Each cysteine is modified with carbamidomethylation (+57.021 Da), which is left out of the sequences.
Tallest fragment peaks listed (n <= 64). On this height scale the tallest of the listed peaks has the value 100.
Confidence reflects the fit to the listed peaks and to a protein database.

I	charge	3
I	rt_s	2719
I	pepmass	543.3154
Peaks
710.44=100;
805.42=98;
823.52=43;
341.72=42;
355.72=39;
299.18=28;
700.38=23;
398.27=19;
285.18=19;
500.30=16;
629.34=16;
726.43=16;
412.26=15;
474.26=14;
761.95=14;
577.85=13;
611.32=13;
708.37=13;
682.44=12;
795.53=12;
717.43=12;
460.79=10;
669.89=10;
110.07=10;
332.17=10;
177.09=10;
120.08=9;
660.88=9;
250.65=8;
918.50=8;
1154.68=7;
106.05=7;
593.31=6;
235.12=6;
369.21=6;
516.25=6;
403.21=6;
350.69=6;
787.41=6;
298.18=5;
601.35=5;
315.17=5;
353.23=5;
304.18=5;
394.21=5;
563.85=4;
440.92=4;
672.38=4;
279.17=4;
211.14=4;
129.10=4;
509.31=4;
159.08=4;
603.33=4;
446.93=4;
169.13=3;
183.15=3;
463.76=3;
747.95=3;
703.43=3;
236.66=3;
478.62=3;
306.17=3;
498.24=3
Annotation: 106.05: y(1)+, 177.09: y(2)+, 474.26: y(5)+, 611.32: y(6)+, 708.37: y(7)+, 805.42: y(8)+, 403.21: y(8)++, 918.50: y(9)+, 353.23: b(3)+, 500.30: b(4)+, 250.65: b(4)++, 299.18: b(5)++, 710.44: b(6)+, 355.72: b(6)++, 823.52: b(7)+, 412.26: b(7)++, 460.79: b(8)++, 509.31: b(9)++, 1154.68: b(10)+, 577.85: b(10)++, 669.89: b(12)++, 726.43: b(13)++, 761.95: b(14)++, 159.08: y(2)-H2O+, 593.31: y(6)-H2O+, 787.41: y(8)-H2O+, 394.21: y(8)-H2O++, 660.88: b(12)-H2O++, 717.43: b(13)-H2O++, 169.13: a(2)+, 682.44: a(6)+, 795.53: a(7)+, 183.15: PL-CO internal, 211.14: PL internal, 235.12: PH internal, 298.18: PSL internal, 304.18: RF internal, 332.17: PPH internal, 369.21: PSLA internal, 603.33: PHPSLA internal, 629.34: PPHPSL internal, 110.07: immonium H, 120.08: immonium F
Putative peptide: PVRFPLLPPHPSLAS 99%
Modified residues: none
Calculated monoisotopic mass: 1626.9246 Da
Precursor mass error: -0.1 ppm
Explained intensity: 79%
Observed mass: 1626.924 Da

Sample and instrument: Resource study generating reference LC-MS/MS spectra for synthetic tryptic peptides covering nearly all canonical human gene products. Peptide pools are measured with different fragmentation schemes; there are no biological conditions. Sample details: run type: standard. Fragmentation type: HCD. Sample: chemically synthesised peptides.